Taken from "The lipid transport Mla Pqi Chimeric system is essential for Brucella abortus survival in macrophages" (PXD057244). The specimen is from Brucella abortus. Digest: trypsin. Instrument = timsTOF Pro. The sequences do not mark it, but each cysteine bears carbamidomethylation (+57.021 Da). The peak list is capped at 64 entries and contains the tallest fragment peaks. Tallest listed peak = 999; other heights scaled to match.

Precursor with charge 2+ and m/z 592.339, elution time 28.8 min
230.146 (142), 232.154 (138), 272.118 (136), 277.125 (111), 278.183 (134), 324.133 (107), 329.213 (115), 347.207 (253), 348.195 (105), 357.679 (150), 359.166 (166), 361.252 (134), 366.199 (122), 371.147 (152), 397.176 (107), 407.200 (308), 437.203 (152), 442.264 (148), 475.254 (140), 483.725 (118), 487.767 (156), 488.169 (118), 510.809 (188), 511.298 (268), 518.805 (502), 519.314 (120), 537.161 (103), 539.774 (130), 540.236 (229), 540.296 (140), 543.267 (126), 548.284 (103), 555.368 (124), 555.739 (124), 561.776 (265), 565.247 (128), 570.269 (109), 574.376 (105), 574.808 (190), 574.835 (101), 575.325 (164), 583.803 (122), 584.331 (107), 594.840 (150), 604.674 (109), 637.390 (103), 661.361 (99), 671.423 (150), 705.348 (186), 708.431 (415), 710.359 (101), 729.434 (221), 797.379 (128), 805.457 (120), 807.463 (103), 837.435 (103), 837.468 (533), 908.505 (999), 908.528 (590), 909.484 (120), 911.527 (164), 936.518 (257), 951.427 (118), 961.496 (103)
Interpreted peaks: 230.146: y2-18 | 347.207: b3 | 518.805: y9^2 | 637.390: y5 | 708.431: y6 | 710.359: b6 | 837.468: y7 | 908.505: y8 | 908.528: a8 | 936.518: b8
Shortlist:
#1 FKAEAYILTK [99%]
Modifications: none
Molecular formula: C57H90N12O15
Calculated mass: 1182.6649 Da
Matched intensity: 34%
Cleavages seen: 7 of 9
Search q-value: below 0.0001
Protein match: Elongation factor Tu (tuf1, Q2YM08)
Residues: 302-311
Observed mass: 1182.663 Da